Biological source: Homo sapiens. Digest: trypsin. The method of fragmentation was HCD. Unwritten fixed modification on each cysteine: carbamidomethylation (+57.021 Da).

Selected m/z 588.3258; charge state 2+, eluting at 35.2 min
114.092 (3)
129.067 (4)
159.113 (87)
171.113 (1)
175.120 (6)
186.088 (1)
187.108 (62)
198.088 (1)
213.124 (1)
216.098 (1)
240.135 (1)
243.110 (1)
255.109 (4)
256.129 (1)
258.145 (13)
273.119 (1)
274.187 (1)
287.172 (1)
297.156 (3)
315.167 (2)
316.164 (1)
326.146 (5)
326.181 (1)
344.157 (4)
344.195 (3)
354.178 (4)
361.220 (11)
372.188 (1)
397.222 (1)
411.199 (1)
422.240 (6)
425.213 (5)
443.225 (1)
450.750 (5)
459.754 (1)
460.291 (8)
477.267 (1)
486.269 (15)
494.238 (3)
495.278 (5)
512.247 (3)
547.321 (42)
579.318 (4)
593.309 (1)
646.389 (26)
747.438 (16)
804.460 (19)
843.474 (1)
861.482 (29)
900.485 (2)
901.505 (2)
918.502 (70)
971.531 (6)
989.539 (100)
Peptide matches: {"SVAGGGTVSVSVR": "99%"}
Precursor error: +5.5 ppm
Matched intensity: 94%
Bonds covered: 11 of 12
Source protein: E3 ubiquitin-protein ligase RNF146 (RNF146, Q9NTX7)
Observed mass: 1174.637 Da
Stretches of unproven order: S1-V2
Labelled peaks: AG internal 129.067 | a2 159.113 | VA internal 171.113 | y1 175.120 | AGG internal 186.088 | b2 187.108 | GGT-H2O internal 198.088 | GGT internal 216.098 | b3-H2O 240.135 | AGGG internal 243.110 | b3 258.145 | GGGT internal 273.119 | y2 274.187 | a4 287.172 | b4-H2O 297.156 | b4 315.167 | y3-NH3 344.195 | b5-H2O 354.178 | y3 361.220 | b5 372.188 | b6-H2O 411.199 | y9-H2O^2 422.240 | y10-H2O^2 450.750 | y10^2 459.754 | y4 460.291 | y11-H2O^2 486.269 | y11^2 495.278 | b7-H2O 512.247 | y5 547.321 | prec-H2O^2 579.318 | y6 646.389 | y7 747.438 | y8 804.460 | y9-H2O 843.474 | y9 861.482 | y10-H2O 900.485 | y10 918.502 | y11-H2O 971.531 | y11 989.539